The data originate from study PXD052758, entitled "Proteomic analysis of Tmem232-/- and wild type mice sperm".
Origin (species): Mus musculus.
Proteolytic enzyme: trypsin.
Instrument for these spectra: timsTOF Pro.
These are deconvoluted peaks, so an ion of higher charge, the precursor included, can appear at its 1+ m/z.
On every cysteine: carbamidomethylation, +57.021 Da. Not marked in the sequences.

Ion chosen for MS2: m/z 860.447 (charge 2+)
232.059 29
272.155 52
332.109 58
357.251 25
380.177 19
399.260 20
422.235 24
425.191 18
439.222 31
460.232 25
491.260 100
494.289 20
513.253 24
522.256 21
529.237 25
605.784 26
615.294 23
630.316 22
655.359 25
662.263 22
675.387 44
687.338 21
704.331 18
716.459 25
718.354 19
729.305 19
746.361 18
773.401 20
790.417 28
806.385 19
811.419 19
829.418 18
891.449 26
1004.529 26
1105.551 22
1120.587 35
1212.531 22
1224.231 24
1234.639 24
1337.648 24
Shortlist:
  SALITDDLTDAILCAK | 85%
Formula: C73H126N18O27S | Backbone bonds with an ion: 6 of 15 | Order not fixed by the main ion series: S1-L3, I4-D7, A11-I12, L13-K16
Fragment assignments:
232.059 29 unassigned
272.155 52 b(3)
332.109 58 unassigned
357.251 25 unassigned
380.177 19 unassigned
399.260 20 unassigned
422.235 24 unassigned
425.191 18 unassigned
439.222 31 unassigned
460.232 25 unassigned
491.260 100 y(4)
494.289 20 unassigned
513.253 24 unassigned
522.256 21 unassigned
529.237 25 unassigned
605.784 26 unassigned
615.294 23 unassigned
630.316 22 unassigned
655.359 25 unassigned
662.263 22 unassigned
675.387 44 y(6)
687.338 21 unassigned
704.331 18 unassigned
716.459 25 unassigned
718.354 19 unassigned
729.305 19 unassigned
746.361 18 unassigned
773.401 20 unassigned
790.417 28 y(7)
806.385 19 unassigned
811.419 19 b(8)-H2O
829.418 18 b(8)
891.449 26 y(8)
1004.529 26 y(9)
1105.551 22 unassigned
1120.587 35 unassigned
1212.531 22 unassigned
1224.231 24 unassigned
1234.639 24 unassigned
1337.648 24 unassigned